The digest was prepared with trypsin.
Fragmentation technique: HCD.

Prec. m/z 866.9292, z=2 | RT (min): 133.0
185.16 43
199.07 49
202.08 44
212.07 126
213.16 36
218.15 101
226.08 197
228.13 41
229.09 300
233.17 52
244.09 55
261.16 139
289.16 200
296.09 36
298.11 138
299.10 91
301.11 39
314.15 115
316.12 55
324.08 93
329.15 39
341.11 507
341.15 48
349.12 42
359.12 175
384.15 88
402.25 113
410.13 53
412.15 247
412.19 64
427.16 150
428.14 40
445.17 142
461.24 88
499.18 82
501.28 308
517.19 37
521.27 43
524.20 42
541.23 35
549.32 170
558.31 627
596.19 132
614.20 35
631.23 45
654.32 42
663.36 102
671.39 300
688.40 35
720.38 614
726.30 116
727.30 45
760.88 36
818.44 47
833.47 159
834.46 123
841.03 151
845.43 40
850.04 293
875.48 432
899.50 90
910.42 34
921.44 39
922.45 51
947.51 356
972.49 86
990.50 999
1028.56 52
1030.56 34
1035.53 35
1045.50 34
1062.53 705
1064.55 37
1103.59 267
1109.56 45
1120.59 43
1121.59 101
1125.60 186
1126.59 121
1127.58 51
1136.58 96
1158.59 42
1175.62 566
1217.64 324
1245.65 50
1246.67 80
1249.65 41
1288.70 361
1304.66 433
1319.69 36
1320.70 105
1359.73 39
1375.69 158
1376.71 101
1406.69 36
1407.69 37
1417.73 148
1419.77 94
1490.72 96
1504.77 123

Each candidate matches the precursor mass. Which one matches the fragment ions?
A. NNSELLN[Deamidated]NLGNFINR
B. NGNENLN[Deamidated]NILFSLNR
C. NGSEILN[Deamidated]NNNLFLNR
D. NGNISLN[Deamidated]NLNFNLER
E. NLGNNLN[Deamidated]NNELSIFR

Answer: A

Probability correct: 0.98
Explained peaks: {"b2-17": 212.07, "b2": 229.09, "y2": 289.16, "b3-18": 298.11, "b3-17": 299.10, "b3": 316.12, "y3": 402.25, "b4-18": 427.16, "b4-17": 428.14, "b4": 445.17, "b5-17": 541.23, "y4": 549.32, "b6-17": 654.32, "y5": 663.36, "y6": 720.38, "y7": 833.47, "y8": 947.51, "y9-17": 1045.50, "y9": 1062.53, "y10-17": 1158.59, "y10": 1175.62, "y11": 1288.70, "y12": 1417.73, "y13": 1504.77}